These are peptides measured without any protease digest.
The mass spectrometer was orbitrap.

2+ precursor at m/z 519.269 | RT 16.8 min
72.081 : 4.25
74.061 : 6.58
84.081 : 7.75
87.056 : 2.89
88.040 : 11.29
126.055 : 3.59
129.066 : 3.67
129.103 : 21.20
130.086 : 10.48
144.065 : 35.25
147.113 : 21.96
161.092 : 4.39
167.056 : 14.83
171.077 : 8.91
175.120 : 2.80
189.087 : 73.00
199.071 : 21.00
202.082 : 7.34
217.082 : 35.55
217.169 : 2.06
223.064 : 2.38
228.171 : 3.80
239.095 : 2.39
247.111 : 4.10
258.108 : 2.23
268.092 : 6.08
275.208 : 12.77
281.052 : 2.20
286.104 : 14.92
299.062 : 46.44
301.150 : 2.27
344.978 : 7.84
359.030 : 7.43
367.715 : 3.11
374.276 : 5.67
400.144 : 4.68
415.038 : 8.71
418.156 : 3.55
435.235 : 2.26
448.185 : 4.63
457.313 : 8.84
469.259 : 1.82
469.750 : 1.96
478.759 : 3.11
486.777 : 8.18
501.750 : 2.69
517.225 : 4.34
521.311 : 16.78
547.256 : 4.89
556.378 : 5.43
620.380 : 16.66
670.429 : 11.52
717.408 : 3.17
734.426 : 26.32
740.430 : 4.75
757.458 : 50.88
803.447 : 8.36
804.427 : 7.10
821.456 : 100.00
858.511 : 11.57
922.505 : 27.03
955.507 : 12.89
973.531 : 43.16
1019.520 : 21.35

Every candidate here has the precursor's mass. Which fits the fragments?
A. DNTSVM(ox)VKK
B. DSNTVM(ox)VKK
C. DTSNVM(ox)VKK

Candidate C.

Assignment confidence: near certain, 99%
Marked peaks: 72.081 [imm V]; 74.061 [imm T]; 84.081 [imm K-NH3]; 87.056 [imm N]; 88.040 [a1+]; 129.103 [y1-H2O+]; 130.086 [y1-NH3+]; 147.113 [y1+]; 189.087 [a2+]; 199.071 [b2-H2O+]; 202.082 [int. SN]; 217.082 [b2+]; 228.171 [int. VK]; 247.111 [int. VM(ox)]; 275.208 [y2+]; 286.104 [b3-H2O+]; 301.150 [int. SNV]; 367.715 [y6++]; 374.276 [y3+]; 400.144 [b4-H2O+]; 418.156 [b4+]; 448.185 [int. SNVM(ox)]; 457.313 [y4-CH4SO+]; 517.225 [b5+]; 521.311 [y4+]; 556.378 [y5-CH4SO+]; 620.380 [y5+]; 670.429 [y6-CH4SO+]; 734.426 [y6+]; 757.458 [y7-CH4SO+]; 803.447 [y7-H2O+]; 804.427 [y7-NH3+]; 821.456 [y7+]; 922.505 [y8+]